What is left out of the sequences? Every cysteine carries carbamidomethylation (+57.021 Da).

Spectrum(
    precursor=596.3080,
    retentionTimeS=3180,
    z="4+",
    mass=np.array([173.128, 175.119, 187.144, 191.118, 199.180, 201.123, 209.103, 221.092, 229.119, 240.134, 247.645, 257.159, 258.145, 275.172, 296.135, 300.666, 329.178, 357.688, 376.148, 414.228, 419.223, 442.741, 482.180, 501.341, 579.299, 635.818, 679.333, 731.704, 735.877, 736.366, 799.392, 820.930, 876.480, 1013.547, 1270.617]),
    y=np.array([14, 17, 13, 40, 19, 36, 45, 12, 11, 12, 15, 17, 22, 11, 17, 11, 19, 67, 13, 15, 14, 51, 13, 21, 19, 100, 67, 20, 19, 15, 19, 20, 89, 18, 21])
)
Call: HAGK(gg)AYGLLSPCHPYDILQK 99%
Precursor error: +3.3 ppm
Share of listed intensity explained: 63%
Bond coverage: 11 of 19
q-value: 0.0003
Protein match: ARL14 effector protein (Arl14ep, Q8BIX3)
Residues: 257-276
Protein's organism: Mus musculus
Precursor neutral mass: 2381.203 Da
Order not shown by the fragments: H1-A2, G3-A5, P11-C12, P14-D16, Q19-K20
Assigned peaks:
173.128 → int LS-CO
201.123 → int LS
209.103 → b_2
221.092 → int YG
229.119 → int DI
257.159 → y_2-H2O
258.145 → y_2-NH3
275.172 → y_2
376.148 → int PYD
482.180 → int SPCH
501.341 → y_4
579.299 → b_5
635.818 → y_10²⁺
679.333 → y_11²⁺
735.877 → y_12²⁺
799.392 → b_7
820.930 → y_14²⁺
876.480 → y_7
1013.547 → y_8
1270.617 → y_10

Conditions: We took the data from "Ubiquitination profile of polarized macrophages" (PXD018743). Taxonomy: Mus musculus. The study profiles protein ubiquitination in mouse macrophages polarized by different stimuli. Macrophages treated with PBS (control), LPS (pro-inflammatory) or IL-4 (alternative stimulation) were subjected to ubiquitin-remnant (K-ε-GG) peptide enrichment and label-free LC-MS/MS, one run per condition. Conditions of this sample: material: macrophages; treatment: interleukin-4; extract: K-ε-GG ubiquitin remnant peptide enrichment. Protease: trypsin. Fragmentation by HCD; spectra measured on Q Exactive.